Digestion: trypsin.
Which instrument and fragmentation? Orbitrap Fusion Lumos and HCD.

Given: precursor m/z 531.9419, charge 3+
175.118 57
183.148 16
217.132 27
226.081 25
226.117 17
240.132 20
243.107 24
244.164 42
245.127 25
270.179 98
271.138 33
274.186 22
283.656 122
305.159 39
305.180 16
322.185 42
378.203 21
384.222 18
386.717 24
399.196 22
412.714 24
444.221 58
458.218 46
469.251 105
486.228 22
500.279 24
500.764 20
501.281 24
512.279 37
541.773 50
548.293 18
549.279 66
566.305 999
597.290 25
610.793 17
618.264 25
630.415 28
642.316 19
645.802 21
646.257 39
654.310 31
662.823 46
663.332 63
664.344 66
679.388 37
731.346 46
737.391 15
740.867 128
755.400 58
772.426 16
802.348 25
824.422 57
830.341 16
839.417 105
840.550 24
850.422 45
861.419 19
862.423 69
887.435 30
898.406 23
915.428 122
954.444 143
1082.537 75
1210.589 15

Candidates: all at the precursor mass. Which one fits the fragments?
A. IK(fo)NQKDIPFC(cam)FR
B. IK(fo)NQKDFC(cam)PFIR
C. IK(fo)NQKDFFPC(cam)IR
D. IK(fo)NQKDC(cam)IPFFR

Answer: D
Totals of matched b and y ions: 14 for A, 13 for B, 13 for C and 20 for D.

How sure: good, 85%
Matched peaks: 175.118 = y1; 322.185 = y2; 469.251 = y3; 566.305 = y4; 283.656 = y4(2+); 679.388 = y5; 839.417 = y6; 954.444 = y7; 1082.537 = y8; 541.773 = y8(2+); 1210.589 = y9; 662.823 = y10(2+); 740.867 = y11(2+); 270.179 = b2; 384.222 = b3; 512.279 = b4; 755.400 = b6; 378.203 = b6(2+); 915.428 = b7; 458.218 = b7(2+); 305.159 = y2-17; 548.293 = y4-18; 549.279 = y4-17; 597.290 = y9-17(2+); 654.310 = y10-17(2+); 737.391 = b6-18; 898.406 = b7-17; 887.435 = a7; 217.132 = int(PF-28); 243.107 = int(NQ); 245.127 = int(PF); 271.138 = int(K(fo)N); 399.196 = int(K(fo)NQ); 486.228 = int(NQKD)